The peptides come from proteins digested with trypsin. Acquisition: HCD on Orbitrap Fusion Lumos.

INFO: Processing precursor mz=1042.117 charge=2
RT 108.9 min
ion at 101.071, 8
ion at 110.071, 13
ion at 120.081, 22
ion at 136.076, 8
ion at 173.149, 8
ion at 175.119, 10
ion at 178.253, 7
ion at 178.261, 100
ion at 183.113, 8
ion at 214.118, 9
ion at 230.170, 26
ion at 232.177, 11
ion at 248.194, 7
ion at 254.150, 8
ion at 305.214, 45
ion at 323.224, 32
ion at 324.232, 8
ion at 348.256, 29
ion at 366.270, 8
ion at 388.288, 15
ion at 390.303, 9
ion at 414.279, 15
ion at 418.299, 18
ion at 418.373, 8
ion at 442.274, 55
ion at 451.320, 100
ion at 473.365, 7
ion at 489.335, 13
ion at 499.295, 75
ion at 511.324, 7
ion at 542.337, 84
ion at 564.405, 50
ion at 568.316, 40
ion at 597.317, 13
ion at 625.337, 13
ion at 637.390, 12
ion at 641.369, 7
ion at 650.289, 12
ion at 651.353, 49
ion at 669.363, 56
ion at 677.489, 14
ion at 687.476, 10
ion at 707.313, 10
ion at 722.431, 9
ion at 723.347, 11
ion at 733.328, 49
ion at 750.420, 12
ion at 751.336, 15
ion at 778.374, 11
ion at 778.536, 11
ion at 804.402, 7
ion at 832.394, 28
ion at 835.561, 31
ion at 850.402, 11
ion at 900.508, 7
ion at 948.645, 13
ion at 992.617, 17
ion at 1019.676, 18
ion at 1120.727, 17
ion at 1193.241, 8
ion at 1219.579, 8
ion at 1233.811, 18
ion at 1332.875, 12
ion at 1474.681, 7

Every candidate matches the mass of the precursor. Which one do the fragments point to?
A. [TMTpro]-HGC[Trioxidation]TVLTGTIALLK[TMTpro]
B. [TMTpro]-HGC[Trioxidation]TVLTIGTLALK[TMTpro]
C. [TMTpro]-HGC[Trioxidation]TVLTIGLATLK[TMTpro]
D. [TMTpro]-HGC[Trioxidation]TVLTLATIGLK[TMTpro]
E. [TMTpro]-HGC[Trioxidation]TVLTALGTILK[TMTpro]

Select E ([TMTpro]-HGC[Trioxidation]TVLTALGTILK[TMTpro]).

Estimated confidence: probable, 90%
Peak labels: 110.071 -> immonium H, 305.214 -> whole tag, 414.279 -> a1, 442.274 -> b1, 451.320 -> y1, 499.295 -> b2, 564.405 -> y2, 650.289 -> b3, 677.489 -> y3, 723.347 -> a4, 733.328 -> b4-H2O, 751.336 -> b4, 778.536 -> y4, 832.394 -> b5-H2O, 835.561 -> y5, 850.402 -> b5, 948.645 -> y6, 1019.676 -> y7, 1120.727 -> y8, 1233.811 -> y9, 1332.875 -> y10